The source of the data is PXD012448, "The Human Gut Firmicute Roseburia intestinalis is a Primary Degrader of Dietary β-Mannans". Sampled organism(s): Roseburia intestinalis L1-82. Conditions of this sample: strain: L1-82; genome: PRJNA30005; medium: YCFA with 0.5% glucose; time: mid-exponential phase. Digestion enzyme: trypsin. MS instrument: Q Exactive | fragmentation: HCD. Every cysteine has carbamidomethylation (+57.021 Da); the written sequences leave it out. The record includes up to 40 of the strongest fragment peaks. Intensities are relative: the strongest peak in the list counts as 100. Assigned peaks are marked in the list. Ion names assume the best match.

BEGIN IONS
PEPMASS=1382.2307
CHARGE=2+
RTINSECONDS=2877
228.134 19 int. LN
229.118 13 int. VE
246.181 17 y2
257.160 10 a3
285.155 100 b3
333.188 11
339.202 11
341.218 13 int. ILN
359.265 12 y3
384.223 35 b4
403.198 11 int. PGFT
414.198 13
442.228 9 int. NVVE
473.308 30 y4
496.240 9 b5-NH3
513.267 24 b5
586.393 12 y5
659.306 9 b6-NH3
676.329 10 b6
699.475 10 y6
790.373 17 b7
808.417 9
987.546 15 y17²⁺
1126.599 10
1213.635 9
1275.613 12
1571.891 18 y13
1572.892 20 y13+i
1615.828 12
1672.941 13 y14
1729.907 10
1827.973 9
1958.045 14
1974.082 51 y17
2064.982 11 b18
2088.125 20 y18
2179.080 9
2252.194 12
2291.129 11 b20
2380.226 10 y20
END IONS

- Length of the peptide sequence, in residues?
  Number of residues: 24.

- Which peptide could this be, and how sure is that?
  ANVVEYNPGFTPNNRYVEILNIVK [firm]

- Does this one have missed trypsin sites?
  1 altogether: after R15.

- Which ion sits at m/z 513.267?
  The peak at m/z 513.267 belongs to b5, i.e. the first 5 residues (ANVVE), charge 1+.